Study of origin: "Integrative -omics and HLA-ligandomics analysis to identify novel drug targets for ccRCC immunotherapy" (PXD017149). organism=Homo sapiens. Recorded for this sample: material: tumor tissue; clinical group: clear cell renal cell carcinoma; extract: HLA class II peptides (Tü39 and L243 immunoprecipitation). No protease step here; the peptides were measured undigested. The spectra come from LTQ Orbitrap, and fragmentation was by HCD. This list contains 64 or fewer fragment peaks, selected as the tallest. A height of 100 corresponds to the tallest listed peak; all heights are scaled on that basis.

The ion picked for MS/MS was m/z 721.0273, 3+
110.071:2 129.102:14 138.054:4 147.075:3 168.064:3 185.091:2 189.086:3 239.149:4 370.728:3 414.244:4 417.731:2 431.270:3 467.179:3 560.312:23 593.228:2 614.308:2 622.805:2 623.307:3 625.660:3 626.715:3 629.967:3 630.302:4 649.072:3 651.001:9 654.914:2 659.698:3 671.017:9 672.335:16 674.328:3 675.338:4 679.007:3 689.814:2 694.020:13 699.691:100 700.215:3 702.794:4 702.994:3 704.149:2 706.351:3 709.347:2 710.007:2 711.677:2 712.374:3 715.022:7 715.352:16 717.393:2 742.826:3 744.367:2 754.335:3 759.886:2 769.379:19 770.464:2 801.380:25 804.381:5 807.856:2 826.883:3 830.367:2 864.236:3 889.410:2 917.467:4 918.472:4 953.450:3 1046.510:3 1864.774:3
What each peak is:
* 147.08 = y1 +Q
* 431.27 = y3 +RK
* 560.31 = y4 +E
* 675.34 = y5 +D
* 804.38 = y6 +E
* 917.47 = y7 +L
* 1046.51 = y8 +E
* 889.41 = y14^2
* 953.45 = y15^2 +Q
* 622.81 = b10^2
* 801.38 = b13^2 +LED
* 414.24 = y3-NH3
* 239.15 = b2-NH3
* 699.69 = prec-CH4SO^3
* 715.02 = prec-H2O^3
* 715.35 = prec-NH3^3
* 623.31 = b10^2 M+1
* 918.47 = y7 M+1
Candidate: VRQVREM[Oxidation]EAELEDERKQ
Estimated confidence: confident, 99%
Could also be: nothing close
Modifications: oxidation on M7
Backbone bonds with an ion: 9 of 16
Protein's organism: Homo sapiens